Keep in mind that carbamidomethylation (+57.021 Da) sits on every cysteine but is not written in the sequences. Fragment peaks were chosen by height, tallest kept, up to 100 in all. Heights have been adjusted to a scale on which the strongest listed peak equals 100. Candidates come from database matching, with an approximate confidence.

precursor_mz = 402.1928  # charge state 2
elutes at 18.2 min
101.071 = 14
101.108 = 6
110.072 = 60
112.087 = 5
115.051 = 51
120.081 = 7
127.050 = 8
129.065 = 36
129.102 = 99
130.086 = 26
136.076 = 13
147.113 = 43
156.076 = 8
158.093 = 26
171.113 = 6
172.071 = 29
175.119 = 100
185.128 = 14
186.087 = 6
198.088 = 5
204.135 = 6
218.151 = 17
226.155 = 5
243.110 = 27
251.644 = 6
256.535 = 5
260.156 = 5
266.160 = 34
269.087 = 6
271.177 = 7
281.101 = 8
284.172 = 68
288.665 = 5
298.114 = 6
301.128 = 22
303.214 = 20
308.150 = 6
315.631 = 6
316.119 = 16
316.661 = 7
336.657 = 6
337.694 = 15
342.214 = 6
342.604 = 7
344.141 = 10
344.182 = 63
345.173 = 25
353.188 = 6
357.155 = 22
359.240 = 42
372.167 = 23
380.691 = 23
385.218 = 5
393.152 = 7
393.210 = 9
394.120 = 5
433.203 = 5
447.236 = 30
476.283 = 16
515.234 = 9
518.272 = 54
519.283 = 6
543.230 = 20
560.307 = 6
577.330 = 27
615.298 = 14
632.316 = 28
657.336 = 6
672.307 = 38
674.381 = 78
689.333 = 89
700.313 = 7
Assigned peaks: K immonium at 101.108, H immonium at 110.072, b1 at 115.051, y1-H2O at 129.102, y1-NH3 at 130.086, Y immonium at 136.076, y1 at 147.113, b2 at 172.071, GNA internal at 243.110, y2-H2O at 266.160, b3-NH3 at 269.087, y2 at 284.172, y5-NH3²⁺ at 308.150, y5²⁺ at 316.661, y6-NH3²⁺ at 336.657, y6²⁺ at 345.173, b4 at 357.155, AYH internal at 372.167, y3 at 447.236, y4 at 518.272, y5 at 632.316, y6-NH3 at 672.307, y6 at 689.333
Peptide call: [+43.0058]-AGNAYHK (0.90)
Modifications: carbamylation on the N-terminus
Molecular formula: C34H50N12O11
Calculated mass: 802.3722 Da
Mass error: -1.4 ppm
Order not fixed by the main ion series: none

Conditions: The protease here was trypsin. Which instrument? Q Exactive.